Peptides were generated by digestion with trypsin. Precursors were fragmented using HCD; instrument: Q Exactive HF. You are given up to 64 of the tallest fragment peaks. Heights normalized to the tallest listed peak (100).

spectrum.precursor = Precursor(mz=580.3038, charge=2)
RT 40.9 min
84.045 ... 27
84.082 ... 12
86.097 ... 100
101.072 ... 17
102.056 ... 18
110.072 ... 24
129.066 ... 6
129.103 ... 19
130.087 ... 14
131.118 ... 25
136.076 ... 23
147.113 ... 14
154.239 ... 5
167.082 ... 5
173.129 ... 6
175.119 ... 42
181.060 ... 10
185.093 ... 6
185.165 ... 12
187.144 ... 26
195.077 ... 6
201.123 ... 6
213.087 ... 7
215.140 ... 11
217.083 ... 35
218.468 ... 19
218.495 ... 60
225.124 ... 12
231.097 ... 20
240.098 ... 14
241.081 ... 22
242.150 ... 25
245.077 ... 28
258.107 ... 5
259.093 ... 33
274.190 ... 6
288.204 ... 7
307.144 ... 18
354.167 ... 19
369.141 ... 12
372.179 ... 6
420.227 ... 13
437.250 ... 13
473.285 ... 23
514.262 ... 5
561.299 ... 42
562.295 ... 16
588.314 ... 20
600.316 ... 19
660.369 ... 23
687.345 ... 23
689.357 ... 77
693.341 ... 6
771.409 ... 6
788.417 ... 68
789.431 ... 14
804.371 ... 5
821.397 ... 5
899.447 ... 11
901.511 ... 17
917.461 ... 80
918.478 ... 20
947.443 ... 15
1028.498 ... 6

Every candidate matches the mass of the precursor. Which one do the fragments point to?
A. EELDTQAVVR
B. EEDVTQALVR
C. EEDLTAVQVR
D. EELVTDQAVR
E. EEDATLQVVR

Answer: D

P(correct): 99%
Peaks accounted for: 84.045 is Imm-E-H2O, 86.097 is Imm-L/I, 101.072 is Imm-Q, 102.056 is a1, 175.119 is y1, 231.097 is a2, 241.081 is b2-H2O, 259.093 is b2, 274.190 is y2, 354.167 is b3-H2O, 372.179 is b3, 473.285 is y4, 588.314 is y5, 689.357 is y6, 771.409 is y7-NH3, 788.417 is y7, 901.511 is y8